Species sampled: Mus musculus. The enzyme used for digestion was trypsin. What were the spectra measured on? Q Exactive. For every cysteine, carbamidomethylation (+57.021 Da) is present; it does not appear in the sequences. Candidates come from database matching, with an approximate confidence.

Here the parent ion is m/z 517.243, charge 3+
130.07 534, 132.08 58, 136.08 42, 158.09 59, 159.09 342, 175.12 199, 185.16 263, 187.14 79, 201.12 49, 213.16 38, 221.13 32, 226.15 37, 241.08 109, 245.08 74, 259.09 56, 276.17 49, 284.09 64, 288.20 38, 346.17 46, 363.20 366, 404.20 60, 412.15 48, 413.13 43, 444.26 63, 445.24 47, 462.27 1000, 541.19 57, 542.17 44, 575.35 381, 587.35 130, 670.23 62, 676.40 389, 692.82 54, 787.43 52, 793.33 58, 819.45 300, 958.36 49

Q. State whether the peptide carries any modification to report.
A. None.

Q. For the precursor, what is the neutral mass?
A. That works out to 1548.707 Da: (m/z − 1.00728) × 3.

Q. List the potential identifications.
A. QGDEEEWTIVSTR
Certainty: 99%

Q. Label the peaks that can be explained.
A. a2 = 158.09, immonium W = 159.09, y1 = 175.12, int(IV-CO) = 185.16, int(IV) = 213.16, int(EE-H2O) = 241.08, int(DE) = 245.08, int(EE) = 259.09, y2 = 276.17, b3-NH3 = 284.09, y3-NH3 = 346.17, y3 = 363.20, b4-H2O = 412.15, b4-NH3 = 413.13, y4-H2O = 444.26, y4-NH3 = 445.24, y4 = 462.27, b5-H2O = 541.19, b5-NH3 = 542.17, y5 = 575.35, b6-H2O = 670.23, y6 = 676.40

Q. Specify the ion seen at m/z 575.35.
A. m/z 575.35 is identified as y5, representing the last 5 residues (IVSTR), charge 1+.

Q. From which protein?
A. Titin (Ttn, A2ASS6), residues 28996 to 29008.

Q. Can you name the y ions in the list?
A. y1, y2, y3, y4, y5 and y6.